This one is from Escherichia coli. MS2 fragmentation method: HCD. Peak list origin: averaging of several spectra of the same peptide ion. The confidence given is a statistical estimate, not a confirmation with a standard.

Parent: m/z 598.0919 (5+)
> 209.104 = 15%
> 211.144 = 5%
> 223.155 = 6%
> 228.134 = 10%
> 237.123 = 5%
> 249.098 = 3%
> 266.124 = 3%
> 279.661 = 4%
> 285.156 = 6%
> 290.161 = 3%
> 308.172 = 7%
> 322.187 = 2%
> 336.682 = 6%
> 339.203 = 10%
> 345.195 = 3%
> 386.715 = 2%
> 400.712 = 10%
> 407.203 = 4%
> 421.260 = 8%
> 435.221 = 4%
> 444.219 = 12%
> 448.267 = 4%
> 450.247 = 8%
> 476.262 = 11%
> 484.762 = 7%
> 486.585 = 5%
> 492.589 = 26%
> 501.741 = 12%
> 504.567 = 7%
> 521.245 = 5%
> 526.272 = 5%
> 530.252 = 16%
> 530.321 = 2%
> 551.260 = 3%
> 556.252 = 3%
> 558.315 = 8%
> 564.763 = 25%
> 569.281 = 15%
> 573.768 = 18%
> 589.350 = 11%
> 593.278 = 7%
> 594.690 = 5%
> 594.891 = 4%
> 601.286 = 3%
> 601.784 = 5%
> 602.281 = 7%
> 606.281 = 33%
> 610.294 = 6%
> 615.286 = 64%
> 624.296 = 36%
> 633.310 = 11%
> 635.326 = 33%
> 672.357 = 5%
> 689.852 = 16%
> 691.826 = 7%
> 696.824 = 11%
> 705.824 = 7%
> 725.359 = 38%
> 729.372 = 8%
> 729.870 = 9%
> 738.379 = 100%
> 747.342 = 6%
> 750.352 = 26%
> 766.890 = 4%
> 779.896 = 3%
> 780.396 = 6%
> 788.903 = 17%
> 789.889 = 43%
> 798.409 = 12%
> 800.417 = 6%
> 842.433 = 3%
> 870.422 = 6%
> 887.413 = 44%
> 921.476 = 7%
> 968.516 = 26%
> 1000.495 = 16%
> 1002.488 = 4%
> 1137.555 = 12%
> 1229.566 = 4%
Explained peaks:
  322.187 y2
  450.247 y4
  635.326 y6
  750.352 y7
  887.413 y8
  1000.495 y9
  1137.555 y10
  569.281 y10++
  633.310 y11++
  689.852 y12++
  738.379 y13++
  492.589 y13+++
  788.903 y14++
  526.272 y14+++
  209.104 b2
  308.172 b3
  421.260 b4
  558.315 b5
  279.661 b5++
  672.357 b6
  336.682 b6++
  800.417 b7
  400.712 b7++
  501.741 b9++
  530.252 b10++
  573.768 b11++
  624.296 b12++
  705.824 b13++
  504.567 b14+++
  729.870 y13-NH3++
  779.896 y14-H2O++
  780.396 y14-NH3++
  290.161 b3-H2O
  435.221 b8-H2O++
  521.245 b10-H2O++
  564.763 b11-H2O++
  1229.566 b12-H2O
  615.286 b12-H2O++
  696.824 b13-H2O++
  747.342 b14-H2O++
  530.321 a5
  594.690 prec-NH3^5
  211.144 PL internal
  266.124 QH internal
  339.203 PLQ internal
  476.262 PLQH internal
  589.350 PLQHI internal
  594.891 prec-NH3^5 M+1
Candidates, best first:
1. HAVIHNQSN(+0.98)GSTYTPLQHIHN(+0.98)GQGAFR: 99%
Molecular formula: C129H192N42O41
Calculated monoisotopic mass: 2985.4230 Da
Source protein: 2-oxoglutarate dehydrogenase E1 component (sucA, P0AFG3)
Position in protein: 627-653
Order not fixed by the main ion series: H1-A2, S8-N9, G22-Q23, G24-A25, F26-R27